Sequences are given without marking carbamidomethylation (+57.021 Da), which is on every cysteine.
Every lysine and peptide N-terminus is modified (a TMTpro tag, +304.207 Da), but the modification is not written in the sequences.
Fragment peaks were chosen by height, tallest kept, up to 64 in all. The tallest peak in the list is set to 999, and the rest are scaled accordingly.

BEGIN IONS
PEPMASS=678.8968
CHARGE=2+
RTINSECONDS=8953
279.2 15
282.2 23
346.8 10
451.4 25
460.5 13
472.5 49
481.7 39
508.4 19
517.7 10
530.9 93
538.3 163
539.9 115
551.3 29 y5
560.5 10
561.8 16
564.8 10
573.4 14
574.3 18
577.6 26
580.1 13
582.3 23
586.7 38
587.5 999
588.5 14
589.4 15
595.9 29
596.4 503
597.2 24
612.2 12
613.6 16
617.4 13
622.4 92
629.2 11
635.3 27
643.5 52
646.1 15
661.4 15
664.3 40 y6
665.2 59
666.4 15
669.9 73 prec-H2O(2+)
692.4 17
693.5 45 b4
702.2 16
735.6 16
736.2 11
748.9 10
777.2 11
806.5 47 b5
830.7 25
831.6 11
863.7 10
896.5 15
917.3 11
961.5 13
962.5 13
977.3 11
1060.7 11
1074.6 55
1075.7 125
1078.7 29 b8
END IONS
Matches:
1. FGAILGNTIF [0.85]
Chemical formula: C59[13C]7H102N12[15N]2O16
Theoretical neutral mass: 1355.7774 Da
Error: +1.2 ppm
Matched intensity: 8%
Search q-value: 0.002
From protein: Synaptic vesicle glycoprotein 2B (Sv2b, Q8BG39)
Location: 636-645
Precursor neutral mass: 1355.779 Da
Cleavage: one end was not made by the enzyme

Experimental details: This one is from Mus musculus. Sample details: material: retina; mixed conditions: nine mouse strains at 4, 12 and 18 months, both sexes, plus pooled carrier channel. Cleaved with trypsin. Precursors were fragmented using CID; instrument: Orbitrap Eclipse. Fragment tolerance: 0.5 m/z.